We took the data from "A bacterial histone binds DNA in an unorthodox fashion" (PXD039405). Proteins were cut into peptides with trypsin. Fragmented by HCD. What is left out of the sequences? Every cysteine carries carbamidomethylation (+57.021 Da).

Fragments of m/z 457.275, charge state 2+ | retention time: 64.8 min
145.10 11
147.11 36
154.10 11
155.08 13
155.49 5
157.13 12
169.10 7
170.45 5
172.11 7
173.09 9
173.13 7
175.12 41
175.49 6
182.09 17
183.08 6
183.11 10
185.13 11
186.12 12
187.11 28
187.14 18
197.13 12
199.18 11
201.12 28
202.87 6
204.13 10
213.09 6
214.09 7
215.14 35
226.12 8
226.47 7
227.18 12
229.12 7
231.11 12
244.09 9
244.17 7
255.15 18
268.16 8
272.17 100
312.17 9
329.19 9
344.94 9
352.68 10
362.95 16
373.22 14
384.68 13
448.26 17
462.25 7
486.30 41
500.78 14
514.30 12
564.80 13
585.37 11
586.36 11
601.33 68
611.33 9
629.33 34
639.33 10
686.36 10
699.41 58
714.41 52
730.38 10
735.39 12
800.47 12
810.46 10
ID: LTNVLTPR - 0.99
Modified residues: none | Matched intensity: 35% | Bond coverage: 7 of 7 | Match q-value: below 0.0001 | Protein: DNA-binding response regulator (B9G79_05050, A0A1Z3ND52) | Protein positions: 134-141 | Measured neutral mass: 912.535 Da | Residues whose order the peaks leave open: none
Marked peaks: y2 (272.17), y6 (699.41), y1 (175.12), y4 (486.30), b2 (215.14), a2 (187.14), y2-NH3 (255.15), y3 (373.22), y7 (800.47), b2-H2O (197.13), y5 (585.37), b3 (329.19)